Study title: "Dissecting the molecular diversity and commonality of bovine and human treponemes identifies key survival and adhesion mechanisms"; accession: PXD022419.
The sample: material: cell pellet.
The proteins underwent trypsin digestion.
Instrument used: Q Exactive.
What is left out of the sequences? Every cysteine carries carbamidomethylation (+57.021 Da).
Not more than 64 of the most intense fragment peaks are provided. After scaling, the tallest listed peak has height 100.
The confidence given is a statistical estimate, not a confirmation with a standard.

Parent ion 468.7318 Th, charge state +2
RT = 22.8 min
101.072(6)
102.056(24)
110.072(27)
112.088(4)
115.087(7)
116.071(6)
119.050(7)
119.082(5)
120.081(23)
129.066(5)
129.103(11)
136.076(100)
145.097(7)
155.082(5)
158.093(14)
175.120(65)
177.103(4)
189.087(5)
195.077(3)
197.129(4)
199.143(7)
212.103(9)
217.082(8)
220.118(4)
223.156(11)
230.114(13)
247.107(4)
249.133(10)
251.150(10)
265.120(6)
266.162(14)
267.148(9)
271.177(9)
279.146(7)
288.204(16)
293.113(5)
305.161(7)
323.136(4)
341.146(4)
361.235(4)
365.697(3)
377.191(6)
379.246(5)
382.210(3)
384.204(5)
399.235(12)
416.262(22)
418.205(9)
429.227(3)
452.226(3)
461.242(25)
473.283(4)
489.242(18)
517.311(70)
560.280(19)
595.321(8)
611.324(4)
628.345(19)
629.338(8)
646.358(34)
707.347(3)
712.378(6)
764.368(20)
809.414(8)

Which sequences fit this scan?
ATGFAAGADR
Match confidence: confident, 99%

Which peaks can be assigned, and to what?
imm. R-NH3 (112.09) | imm. F (120.08) | a2 (145.10) | b2-H2O (155.08) | y1-NH3 (158.09) | y1 (175.12) | b3-H2O (212.10) | b3 (230.11) | y4 (418.21) | y5 (489.24) | y6 (560.28) | y7 (707.35) | y8 (764.37)
Likely also present: KHISEYETQIR, 3+, precursor 468.58. Ions: b2 (266.16) | y2 (288.20) | b3 (379.25) | y3 (416.26) | y4 (517.31) | b5 (595.32) | y6 (809.41)